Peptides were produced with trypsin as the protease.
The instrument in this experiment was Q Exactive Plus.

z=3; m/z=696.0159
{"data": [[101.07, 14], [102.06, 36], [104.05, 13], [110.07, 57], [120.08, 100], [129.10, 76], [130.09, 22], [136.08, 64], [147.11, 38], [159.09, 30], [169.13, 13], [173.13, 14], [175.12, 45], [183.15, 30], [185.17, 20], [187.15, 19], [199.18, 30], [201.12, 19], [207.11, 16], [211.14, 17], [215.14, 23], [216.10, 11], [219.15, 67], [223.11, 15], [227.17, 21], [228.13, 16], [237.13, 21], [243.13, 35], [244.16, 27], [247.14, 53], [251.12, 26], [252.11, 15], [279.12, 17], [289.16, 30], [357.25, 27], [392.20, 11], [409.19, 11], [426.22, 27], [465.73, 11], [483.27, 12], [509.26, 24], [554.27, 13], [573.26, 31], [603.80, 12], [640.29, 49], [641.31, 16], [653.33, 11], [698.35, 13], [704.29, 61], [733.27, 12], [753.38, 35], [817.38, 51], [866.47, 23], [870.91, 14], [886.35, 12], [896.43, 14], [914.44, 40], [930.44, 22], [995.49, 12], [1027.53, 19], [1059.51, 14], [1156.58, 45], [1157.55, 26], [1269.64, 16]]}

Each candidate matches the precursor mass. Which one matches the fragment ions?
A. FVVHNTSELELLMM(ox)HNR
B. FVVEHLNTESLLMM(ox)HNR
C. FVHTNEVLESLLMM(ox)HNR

The peptide is FVVHNTSELELLMM(ox)HNR (A). Matches among the b and y ions: 17 for A, 13 for B and 13 for C.

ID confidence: 0.95
Peak labels:
imm(E): 102.06
imm(M): 104.05
imm(H): 110.07
imm(F): 120.08
y(1): 175.12
internal LL-CO: 199.18
internal EL-CO: 215.14
internal NT: 216.10
a(2): 219.15
internal LL: 227.17
internal VH: 237.13
internal EL: 243.13
b(2): 247.14
internal HN: 252.11
y(2): 289.16
y(6)++: 409.19
y(3): 426.22
y(7)++: 465.73
b(4): 483.27
y(4)-CH4SO: 509.26
y(4): 573.26
b(6): 698.35
y(5): 704.29
y(6)-CH4SO: 753.38
y(6): 817.38
y(7)-CH4SO: 866.47
y(14)++: 870.91
b(8)-H2O: 896.43
b(8): 914.44
b(9): 1027.53
y(8): 1059.51
b(10): 1156.58
b(11): 1269.64